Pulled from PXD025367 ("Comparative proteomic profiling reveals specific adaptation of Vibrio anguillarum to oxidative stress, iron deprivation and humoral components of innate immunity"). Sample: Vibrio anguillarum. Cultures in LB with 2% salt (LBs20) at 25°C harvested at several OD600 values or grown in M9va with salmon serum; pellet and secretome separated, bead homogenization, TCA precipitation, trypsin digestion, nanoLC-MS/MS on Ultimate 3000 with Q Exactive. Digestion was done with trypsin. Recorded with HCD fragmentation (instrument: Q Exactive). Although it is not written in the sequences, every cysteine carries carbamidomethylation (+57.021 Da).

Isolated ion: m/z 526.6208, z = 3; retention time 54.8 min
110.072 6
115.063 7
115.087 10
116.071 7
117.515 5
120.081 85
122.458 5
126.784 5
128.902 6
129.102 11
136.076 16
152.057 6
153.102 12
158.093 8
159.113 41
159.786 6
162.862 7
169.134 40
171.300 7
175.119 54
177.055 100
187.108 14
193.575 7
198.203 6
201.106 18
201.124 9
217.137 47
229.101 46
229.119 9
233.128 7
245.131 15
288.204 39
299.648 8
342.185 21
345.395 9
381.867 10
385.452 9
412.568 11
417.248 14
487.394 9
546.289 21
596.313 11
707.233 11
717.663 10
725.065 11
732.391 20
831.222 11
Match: IMFPMIISVEEIR (99%)
Modified residues: none | Molecular formula: C72H120N16O19S2 | Precursor mass error: +3.1 ppm | Bond coverage: 6 of 12 | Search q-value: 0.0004 | Source protein: Phosphoenolpyruvate-protein phosphotransferase (ptsI, A0ABD4QV93) | Residues: 388-400 | Protein's organism: Vibrio anguillarum | Neutral mass: 1576.841 Da | Order not fixed by the main ion series: I1-M2, F3-I7, S8-V9
Peak labels: 175.119 -> y(1); 288.204 -> y(2); 417.248 -> y(3); 546.289 -> y(4); 732.391 -> y(6); 245.131 -> b(2); 158.093 -> y(1)-NH3; 217.137 -> a(2); 342.185 -> PMI internal; 120.081 -> imm. F